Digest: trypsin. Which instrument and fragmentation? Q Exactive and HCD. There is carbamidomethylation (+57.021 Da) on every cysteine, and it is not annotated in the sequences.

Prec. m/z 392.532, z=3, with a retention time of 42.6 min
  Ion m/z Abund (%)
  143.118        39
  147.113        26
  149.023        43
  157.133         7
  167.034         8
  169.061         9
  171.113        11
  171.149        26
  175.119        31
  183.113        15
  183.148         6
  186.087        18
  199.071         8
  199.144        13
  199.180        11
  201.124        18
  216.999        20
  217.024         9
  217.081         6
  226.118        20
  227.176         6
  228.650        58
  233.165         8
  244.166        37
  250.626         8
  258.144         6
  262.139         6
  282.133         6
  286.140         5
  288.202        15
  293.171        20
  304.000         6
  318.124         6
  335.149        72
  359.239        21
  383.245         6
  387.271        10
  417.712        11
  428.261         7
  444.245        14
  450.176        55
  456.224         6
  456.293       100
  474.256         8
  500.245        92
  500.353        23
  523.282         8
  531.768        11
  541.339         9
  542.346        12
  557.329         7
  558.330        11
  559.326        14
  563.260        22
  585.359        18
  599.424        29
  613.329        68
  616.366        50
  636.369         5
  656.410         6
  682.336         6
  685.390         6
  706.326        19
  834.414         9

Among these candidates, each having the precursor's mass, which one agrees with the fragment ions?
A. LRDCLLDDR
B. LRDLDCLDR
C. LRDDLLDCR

C, which is LRDDLLDCR. Matches (b and y ions) = 1 for A, 4 for B and 8 for C.

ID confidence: 98%
Labelled peaks: 175.12 y1; 335.15 y2; 450.18 y3; 563.26 y4; 282.13 y4^2+; 500.25 b4; 250.63 b4^2+; 613.33 b5; 318.12 y2-NH3; 217.08 y3-NH3^2+